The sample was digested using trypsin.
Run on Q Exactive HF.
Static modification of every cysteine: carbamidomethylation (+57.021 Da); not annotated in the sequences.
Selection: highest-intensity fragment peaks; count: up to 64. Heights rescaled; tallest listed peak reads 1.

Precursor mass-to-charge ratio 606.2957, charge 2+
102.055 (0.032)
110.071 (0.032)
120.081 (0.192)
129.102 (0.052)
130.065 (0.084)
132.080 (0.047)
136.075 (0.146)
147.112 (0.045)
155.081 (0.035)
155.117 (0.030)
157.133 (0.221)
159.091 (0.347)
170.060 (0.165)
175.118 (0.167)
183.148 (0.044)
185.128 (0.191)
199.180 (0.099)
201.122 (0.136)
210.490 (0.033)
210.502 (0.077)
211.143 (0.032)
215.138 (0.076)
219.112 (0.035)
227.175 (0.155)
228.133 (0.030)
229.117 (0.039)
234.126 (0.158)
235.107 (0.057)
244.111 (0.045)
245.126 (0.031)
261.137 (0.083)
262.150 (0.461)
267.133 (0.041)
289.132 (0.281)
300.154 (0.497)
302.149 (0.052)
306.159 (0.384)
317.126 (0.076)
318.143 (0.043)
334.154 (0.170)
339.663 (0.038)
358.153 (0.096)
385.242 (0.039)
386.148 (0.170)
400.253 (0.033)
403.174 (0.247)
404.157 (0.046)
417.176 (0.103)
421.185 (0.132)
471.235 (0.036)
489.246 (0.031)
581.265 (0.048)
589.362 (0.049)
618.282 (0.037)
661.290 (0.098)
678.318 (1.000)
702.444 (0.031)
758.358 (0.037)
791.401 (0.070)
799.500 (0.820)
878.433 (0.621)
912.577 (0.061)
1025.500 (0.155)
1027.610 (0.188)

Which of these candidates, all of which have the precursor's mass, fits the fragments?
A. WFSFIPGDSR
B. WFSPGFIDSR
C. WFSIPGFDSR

(C)
Matched ions (b and y): 7 for A, 7 for B and 10 for C.

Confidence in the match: 99%
Annotated peaks:
- 175.118: y1
- 262.150: y2
- 581.265: y5
- 678.318: y6
- 339.663: y6²⁺
- 791.401: y7
- 878.433: y8
- 1025.500: y9
- 334.154: b2
- 421.185: b3
- 245.126: y2-NH3
- 661.290: y6-NH3
- 403.174: b3-H2O
- 306.159: a2
- 155.081: PG internal
- 183.148: IP-CO internal
- 201.122: SI internal
- 211.143: IP internal
- 235.107: FS internal
- 302.149: PGF internal
- 417.176: PGFD internal
- 120.081: imm(F)
- 159.091: imm(W)